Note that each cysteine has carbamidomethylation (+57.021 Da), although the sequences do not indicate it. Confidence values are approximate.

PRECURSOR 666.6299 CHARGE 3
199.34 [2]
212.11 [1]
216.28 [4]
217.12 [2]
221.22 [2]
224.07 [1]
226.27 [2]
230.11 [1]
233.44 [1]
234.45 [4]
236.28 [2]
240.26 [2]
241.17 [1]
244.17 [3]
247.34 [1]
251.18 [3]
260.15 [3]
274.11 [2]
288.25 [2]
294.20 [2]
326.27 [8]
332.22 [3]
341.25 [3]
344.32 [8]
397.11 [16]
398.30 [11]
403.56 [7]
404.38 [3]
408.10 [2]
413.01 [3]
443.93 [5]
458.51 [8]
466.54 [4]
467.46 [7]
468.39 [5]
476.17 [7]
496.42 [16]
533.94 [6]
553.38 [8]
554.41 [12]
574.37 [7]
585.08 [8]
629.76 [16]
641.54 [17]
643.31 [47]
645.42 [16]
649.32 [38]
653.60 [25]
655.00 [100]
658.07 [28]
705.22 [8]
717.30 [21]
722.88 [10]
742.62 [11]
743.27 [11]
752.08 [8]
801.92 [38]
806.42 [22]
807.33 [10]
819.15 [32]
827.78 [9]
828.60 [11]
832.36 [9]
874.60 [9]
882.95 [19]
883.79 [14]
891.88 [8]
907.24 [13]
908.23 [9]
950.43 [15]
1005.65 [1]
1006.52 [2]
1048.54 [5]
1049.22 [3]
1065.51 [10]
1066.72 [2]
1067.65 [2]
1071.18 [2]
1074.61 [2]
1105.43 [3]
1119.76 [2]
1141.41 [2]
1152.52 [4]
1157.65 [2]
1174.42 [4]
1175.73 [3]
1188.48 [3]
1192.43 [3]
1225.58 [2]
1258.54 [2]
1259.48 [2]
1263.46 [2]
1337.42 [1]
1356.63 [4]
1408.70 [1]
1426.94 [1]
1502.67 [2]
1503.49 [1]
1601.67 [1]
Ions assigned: 397.11 [y3 +YSK], 496.42 [y4 +V], 643.31 [y5 +F], 806.42 [y6 +Y], 950.43 [y8 +GS], 1065.51 [y9 +D], 641.54 [y11²⁺ +DT], 722.88 [y12²⁺ +M[Dioxidation]], 827.78 [y14²⁺ +PI], 891.88 [y15²⁺ +Q], 554.41 [b5], 717.30 [b6 +M[Dioxidation]], 832.36 [b7 +D], 1105.43 [b10 +TDG], 553.38 [b10²⁺], 1192.43 [b11 +S], 1502.67 [b13 +YF], 1601.67 [b14 +V], 819.15 [y14-H2O²⁺], 1174.42 [b11-H2O], 743.27 [b13-H2O²⁺ or b13-NH3²⁺], 882.95 [b15²⁺ or y15-H2O²⁺], 807.33 [y6 M+1], 1503.49 [b13 M+1]
Proposed peptides: {"NTQPIM[Dioxidation]DTDGSYFVYSK": 0.90}
Modifications: dioxidation on M6; Chemical formula: C87H128N20O32S; Precursor error: -2.3 ppm; Explained intensity: 36%; Measured neutral mass: 1996.868 Da; Stretches of unproven order: N1-T2, P4-I5, Y15-K17

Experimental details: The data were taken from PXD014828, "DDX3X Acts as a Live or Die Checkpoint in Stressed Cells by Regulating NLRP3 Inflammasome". Organism of origin: Mus musculus. The sample: material: bone marrow-derived macrophages; extract: antibody immunoprecipitate, in-gel trypsin/LysC digest. The proteins had been digested by trypsin. Spectra were acquired on Q Exactive. Fragment masses are of low resolution, good to about 0.5 m/z.